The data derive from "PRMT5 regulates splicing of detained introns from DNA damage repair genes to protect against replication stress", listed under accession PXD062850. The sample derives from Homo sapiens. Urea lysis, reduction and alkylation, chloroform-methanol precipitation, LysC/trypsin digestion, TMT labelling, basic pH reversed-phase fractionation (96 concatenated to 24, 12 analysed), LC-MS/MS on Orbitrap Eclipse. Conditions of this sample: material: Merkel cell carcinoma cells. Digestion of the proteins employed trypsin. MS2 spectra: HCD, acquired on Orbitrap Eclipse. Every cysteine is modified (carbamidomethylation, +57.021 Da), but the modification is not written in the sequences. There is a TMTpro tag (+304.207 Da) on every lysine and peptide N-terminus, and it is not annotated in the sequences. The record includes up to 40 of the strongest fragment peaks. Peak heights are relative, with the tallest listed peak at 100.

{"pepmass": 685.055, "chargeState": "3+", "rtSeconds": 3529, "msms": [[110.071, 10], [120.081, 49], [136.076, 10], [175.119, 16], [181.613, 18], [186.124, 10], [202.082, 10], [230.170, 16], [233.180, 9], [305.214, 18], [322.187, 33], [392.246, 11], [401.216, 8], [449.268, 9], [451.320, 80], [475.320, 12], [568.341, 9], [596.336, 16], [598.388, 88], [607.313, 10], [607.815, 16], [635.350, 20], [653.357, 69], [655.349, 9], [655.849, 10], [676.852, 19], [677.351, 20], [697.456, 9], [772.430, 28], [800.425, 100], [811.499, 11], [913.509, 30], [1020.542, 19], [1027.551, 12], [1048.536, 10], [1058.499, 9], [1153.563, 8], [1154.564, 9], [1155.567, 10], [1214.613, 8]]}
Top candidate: GLCPSVAEIIEEK
Est. probability: 90%
Also possible: none close
Chemical formula: C78[13C]14H155N17[15N]4O28S | Calculated mass: 2052.1422 Da | Protein: Nesprin-2 (SYNE2, Q8WXH0) | Taxon: Homo sapiens | Measured neutral mass: 2052.143 Da | Residues the ladder does not order: G1-L2, P4-V6, A7-E12
Ion assignments: 305.214 is tag ion, 451.320 is y1, 475.320 is b2, 568.341 is y7++, 635.350 is b3